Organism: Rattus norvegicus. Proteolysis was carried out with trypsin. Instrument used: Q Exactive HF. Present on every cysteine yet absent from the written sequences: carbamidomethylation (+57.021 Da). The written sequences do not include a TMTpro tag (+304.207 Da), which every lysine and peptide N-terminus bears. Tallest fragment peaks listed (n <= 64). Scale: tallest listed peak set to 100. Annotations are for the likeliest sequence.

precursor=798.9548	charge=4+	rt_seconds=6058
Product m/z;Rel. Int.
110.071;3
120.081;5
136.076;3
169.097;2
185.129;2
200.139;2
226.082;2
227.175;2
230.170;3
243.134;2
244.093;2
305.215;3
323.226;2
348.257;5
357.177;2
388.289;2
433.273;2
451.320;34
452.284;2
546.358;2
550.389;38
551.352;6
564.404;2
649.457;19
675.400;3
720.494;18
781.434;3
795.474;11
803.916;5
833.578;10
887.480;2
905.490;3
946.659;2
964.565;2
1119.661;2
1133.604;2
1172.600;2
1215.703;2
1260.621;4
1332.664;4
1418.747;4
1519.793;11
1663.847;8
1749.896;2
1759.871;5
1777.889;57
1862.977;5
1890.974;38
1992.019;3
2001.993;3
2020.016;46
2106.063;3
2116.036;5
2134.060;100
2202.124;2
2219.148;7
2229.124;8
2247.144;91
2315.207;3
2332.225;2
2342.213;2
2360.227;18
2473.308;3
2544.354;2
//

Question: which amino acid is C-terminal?
Lysine (K).

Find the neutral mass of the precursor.
Take the m/z, subtract 1.00728, multiply what remains by 4, and you get 3191.790 Da.

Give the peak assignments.
451.32 = y1+ +K, 550.39 = y2+ +V, 649.46 = y3+ +V, 720.49 = y4+ +A, 833.58 = y5+ +L, 946.66 = y6+ +L, 433.27 = b1+ +Q, 546.36 = b2+ +I, 675.40 = b3+ +E, 905.49 = b5+ +ET, 1133.60 = b7+ +ID, 1418.75 = b9+ +RE, 1519.79 = b10+ +T, 803.92 = b11++ +S, 1663.85 = b12+ +G, 1777.89 = b13+ +N, 1890.97 = b14+ +L, 2020.02 = b15+ +E, 2134.06 = b16+ +N, 2247.14 = b17+ +L, 2360.23 = b18+ +L, 2473.31 = b19+ +L, 2544.35 = b20+ +A, 887.48 = b5-H2O+, 1759.87 = b13-H2O+, 2001.99 = b15-H2O+, 2116.04 = b16-H2O+, 2229.12 = b17-H2O+, 2342.21 = b18-H2O+, 1749.90 = a13+, 1862.98 = a14+, 1992.02 = a15+, 2106.06 = a16+, 2219.15 = a17+, 2332.23 = a18+, 185.13 = internal LA, 226.08 = internal EN-H2O, 227.18 = internal LL, 243.13 = internal IE, 244.09 = internal EN, 357.18 = internal NLE, 305.22 = intact tag

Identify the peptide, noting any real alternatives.
QIEETIDRETSGNLENLLLAVVK
Match probability: 99%
Other contenders: n/a